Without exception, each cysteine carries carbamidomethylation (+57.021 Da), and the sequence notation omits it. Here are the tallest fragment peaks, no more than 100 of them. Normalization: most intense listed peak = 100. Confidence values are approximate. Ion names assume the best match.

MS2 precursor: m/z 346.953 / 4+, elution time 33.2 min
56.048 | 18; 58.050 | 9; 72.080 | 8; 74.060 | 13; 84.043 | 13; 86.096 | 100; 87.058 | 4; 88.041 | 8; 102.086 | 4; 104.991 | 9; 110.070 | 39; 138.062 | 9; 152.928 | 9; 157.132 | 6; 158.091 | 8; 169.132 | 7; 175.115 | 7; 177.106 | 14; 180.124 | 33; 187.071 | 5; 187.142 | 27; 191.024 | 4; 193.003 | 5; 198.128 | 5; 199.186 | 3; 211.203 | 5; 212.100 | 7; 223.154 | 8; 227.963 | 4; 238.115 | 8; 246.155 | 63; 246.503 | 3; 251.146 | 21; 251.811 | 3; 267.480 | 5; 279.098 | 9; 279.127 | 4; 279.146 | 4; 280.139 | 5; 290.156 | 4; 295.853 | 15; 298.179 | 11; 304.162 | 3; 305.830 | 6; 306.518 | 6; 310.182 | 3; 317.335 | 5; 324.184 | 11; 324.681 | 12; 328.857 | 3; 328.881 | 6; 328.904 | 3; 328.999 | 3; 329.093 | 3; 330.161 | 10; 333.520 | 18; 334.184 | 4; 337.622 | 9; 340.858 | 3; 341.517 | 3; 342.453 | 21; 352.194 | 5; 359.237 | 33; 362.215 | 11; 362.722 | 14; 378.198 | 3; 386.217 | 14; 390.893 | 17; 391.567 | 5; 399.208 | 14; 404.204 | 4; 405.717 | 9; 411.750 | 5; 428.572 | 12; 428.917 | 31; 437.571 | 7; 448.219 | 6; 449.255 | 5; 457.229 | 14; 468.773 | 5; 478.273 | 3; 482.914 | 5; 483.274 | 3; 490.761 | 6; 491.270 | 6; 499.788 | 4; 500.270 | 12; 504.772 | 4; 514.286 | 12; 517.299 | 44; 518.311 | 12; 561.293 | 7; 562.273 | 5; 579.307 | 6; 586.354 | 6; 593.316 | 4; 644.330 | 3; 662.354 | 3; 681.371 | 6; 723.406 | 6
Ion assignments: 246.155 [y2 +AR] | 359.237 [y3 +L] | 180.124 [y3 2+] | 362.215 [y7 2+] | 411.750 [y8 2+ +V] | 468.773 [y9 2+ +N] | 517.299 [y10 2+ +P] | 390.893 [y11 3+ +H] | 352.194 [b3 +TLH] | 449.255 [b4 +P] | 662.354 [b6 +NV] | 457.229 [b9 2+ +HGG] | 158.091 [y1-NH3] | 334.184 [b3-H2O] | 504.772 [b10-H2O 2+] | 74.060 [a1] | 187.142 [a2] | 342.453 [precursor-H2O 4+] | 562.273 [int(PNVHGG)] | 72.080 [immonium V] | 86.096 [immonium L/I] | 110.070 [immonium H]
Proposed peptide: TLHPNVHGGILAR
Certainty: 0.99
Modifications: none; Molecular formula: C61H101N21O16; Calculated monoisotopic mass: 1383.7735 Da; Backbone bonds with an ion: 8 of 12; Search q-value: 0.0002; Order not shown by the fragments: T1-L2, H7-G9, A12-R13

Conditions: Source species: Morus alba. The sample: material: suspension culture cells; extract: total protein, phenol extraction, tryptic digest; time: 72 h. Peptides were generated by digestion with trypsin. Instrument: 6550 iFunnel Q-TOF LC/MS; fragmentation: CID.